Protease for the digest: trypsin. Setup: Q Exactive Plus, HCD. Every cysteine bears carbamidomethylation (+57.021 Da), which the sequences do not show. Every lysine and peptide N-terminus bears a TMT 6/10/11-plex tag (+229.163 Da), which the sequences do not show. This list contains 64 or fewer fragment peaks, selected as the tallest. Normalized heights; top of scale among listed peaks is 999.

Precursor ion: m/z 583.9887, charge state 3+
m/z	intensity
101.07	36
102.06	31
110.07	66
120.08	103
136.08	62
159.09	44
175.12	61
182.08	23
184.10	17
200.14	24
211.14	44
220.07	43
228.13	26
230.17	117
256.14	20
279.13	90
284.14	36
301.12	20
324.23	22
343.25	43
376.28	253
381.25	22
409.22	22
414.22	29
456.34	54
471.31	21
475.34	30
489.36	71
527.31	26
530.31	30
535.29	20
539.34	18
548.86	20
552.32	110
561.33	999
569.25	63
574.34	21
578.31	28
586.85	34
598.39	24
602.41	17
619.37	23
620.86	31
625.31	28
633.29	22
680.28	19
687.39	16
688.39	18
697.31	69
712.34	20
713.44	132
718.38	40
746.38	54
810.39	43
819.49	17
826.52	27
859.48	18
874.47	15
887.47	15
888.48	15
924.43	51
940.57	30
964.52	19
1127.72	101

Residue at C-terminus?
Arginine, written R.

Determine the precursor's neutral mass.
Evaluating 3 × (m/z − 1.00728) gives 1748.944 Da.

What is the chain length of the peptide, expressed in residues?
The peptide is 12 residues long.

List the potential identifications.
* LLEQLNIQCSFR (confidence 0.99)

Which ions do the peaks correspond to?
101.07 → immonium Q
102.06 → immonium E
120.08 → immonium F
175.12 → y1+
230.17 → tag ion
343.25 → b1+
409.22 → y3+
456.34 → b2+
569.25 → y4+
680.28 → y5-NH3+
697.31 → y5+
713.44 → b4+
810.39 → y6+
826.52 → b5+
924.43 → y7+
940.57 → b6+

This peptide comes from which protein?
Acetylglutamate kinase (argB, A0A6P1ZMI7), residues 74 to 85.

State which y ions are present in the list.
y1, y3, y4, y5, y6 and y7.

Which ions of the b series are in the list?
b1, b2, b4, b5 and b6.